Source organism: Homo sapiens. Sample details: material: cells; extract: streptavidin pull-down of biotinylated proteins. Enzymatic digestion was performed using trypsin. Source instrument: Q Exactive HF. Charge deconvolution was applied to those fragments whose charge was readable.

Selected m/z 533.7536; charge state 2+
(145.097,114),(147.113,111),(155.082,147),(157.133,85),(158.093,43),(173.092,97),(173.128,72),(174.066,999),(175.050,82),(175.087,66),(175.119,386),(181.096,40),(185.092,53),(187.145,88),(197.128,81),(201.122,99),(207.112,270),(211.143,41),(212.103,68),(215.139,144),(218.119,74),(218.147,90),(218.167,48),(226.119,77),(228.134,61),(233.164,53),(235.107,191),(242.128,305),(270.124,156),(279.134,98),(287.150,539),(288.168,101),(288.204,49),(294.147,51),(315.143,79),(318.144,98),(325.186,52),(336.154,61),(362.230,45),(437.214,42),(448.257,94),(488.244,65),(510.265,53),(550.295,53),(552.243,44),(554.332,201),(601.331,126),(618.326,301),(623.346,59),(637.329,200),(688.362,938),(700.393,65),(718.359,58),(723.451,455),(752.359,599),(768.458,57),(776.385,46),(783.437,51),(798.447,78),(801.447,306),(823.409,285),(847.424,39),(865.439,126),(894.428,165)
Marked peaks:
y2 +QF: 294.15
y5 +TEL: 637.33
y6 +D: 752.36
y7 +L: 865.44
y7-H2O: 847.42
ID: NSLDTELQF [doubtful, 30%]
Measured neutral mass: 1065.493 Da